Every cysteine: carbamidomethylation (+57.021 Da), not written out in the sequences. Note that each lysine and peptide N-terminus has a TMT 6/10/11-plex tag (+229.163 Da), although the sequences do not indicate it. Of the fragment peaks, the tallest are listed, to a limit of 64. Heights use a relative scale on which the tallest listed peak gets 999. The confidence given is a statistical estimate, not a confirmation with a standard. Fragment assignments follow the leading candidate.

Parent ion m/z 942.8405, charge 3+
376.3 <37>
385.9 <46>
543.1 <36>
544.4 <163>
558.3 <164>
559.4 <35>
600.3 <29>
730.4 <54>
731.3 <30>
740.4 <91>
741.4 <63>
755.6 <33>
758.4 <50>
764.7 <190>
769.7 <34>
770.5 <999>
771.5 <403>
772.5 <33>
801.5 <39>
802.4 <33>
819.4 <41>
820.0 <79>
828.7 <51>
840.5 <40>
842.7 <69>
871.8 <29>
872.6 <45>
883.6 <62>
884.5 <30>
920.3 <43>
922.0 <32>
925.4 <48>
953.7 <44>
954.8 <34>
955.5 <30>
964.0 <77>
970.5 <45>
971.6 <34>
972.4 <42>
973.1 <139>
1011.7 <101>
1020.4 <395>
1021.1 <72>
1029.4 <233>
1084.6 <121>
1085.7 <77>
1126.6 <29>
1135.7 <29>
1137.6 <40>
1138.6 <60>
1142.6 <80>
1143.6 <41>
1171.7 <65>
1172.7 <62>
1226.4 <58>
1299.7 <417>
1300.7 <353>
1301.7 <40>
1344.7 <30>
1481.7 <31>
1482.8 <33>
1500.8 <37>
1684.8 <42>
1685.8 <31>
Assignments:
mz,ion
376.3,y1
544.4,y3
770.5,y5
385.9,y5++
883.6,y6
970.5,y7
764.7,y13++
558.3,b3
840.5,b6
1299.7,b10
972.4,b17++
1029.4,b18++
1020.4,b18-H2O++
1084.6,y8 or b8
559.4,b3 isotope
771.5,y5 isotope
884.5,y6 isotope
971.6,y7 isotope
1300.7,b10 isotope
Top hit: LSQPGQLMSQPSTASNSLPEPAK, probability 0.99
Formula: C116[13C]8H206N30[15N]2O40S
Mass error: -0.1 ppm
Matched intensity: 63%
Cleavages seen: 8 of 22
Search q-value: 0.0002
Source protein: Inhibitor of nuclear factor kappa-B kinase subunit beta (IKBKB, O14920)
Organism: Homo sapiens
Residues whose order the peaks leave open: L1-Q3, P4-Q6, L7-Q10, P11-N16, P19-E20, P21-A22

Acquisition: Biological source: Homo sapiens. Conditions of this sample: run type: fraction series; strain: Jurkat; material: cells; health: T-cell acute lymphoblastic leukemia cell line; time: 4 hours; tmt channels: vehicle (DMSO) x3, ALV1 1 µM, ALV2 1 µM; fraction: 9. Digestion protease: trypsin. The fragmentation method was CID, and the measurements were made on Orbitrap Fusion Lumos. Expect fragment mass errors of up to 0.5 m/z.